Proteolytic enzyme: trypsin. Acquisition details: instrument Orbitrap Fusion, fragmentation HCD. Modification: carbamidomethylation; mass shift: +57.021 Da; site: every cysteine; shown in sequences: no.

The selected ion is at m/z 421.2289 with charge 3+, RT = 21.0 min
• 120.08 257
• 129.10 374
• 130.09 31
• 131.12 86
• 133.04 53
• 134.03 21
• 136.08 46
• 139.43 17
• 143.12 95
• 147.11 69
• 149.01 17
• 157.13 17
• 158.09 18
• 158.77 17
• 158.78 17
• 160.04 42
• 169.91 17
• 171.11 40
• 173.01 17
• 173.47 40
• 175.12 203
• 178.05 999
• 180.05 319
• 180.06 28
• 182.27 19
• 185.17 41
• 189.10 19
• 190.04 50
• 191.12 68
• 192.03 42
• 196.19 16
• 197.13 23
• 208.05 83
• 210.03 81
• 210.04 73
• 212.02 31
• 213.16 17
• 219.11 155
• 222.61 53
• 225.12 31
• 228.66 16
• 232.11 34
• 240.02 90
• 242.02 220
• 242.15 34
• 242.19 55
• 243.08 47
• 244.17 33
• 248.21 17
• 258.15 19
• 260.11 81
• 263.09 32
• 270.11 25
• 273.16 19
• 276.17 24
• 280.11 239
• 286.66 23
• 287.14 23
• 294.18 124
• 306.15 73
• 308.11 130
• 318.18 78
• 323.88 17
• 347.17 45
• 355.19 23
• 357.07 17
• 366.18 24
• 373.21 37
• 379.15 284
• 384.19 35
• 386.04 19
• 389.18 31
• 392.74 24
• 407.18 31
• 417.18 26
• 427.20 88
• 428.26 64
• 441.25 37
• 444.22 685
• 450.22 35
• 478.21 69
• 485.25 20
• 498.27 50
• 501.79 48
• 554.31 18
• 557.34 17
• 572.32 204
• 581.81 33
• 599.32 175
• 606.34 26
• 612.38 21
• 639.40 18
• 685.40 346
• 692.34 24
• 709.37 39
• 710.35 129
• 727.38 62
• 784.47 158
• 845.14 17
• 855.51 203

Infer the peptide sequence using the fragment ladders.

The 3+ precursor ion, m/z 421.2289, has neutral mass 1260.665 Da.

y ladder from the C-terminus, baseline water + proton = 19.018:
y1 175.12: +156.10 = R
y3 347.17: +172.05 = maybe D + G; order not shown
y4 444.22: +97.05 = P
y5 572.32: +128.10 = K
y6 685.40: +113.08 = L/I
y7 784.47: +99.07 = V
y8 855.51: +71.04 = A
Last y ion to MH+: 406.16 = a gap (residues unknown)

b ladder as read from the N-terminus, with a proton (1.007) as the base:
b2 260.11: +259.10 = maybe C(+57.02) + V, or M + Q; order not shown
b3 407.18: +147.07 = F
b4 478.21: +71.03 = A

Reading, N- to C-terminus: [259.10 Da]FAVLKP[172.05 Da]R (unresolved stretches are given as masses). Any L could be I.

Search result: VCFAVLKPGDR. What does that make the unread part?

259.10 Da is VC[Carbamidomethyl], whose residues add up to 259.099.
172.05 Da is GD, whose residues add up to 172.048.
Whole peptide: calculated 1260.665 Da, measured 1260.665.

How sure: near certain
Identified fragments: y4+ = 444.22; y6+ = 685.40; internal CFA = 379.15; immonium F = 120.08; y5+ = 572.32; y1+ = 175.12; y8+ = 855.51; y7+ = 784.47; y4-NH3+ = 427.20; b2+ = 260.11; internal FAV = 318.18; b4+ = 478.21; y8++ = 428.26; y4++ = 222.61; immonium C(cam) = 133.04; y9++ = 501.79; y3+ = 347.17; a4+ = 450.22; a2+ = 232.11; y10++ = 581.81; b3+ = 407.18; internal PGD = 270.11; y7++ = 392.74; y5++ = 286.66; y5-H2O+ = 554.31; y1-NH3+ = 158.09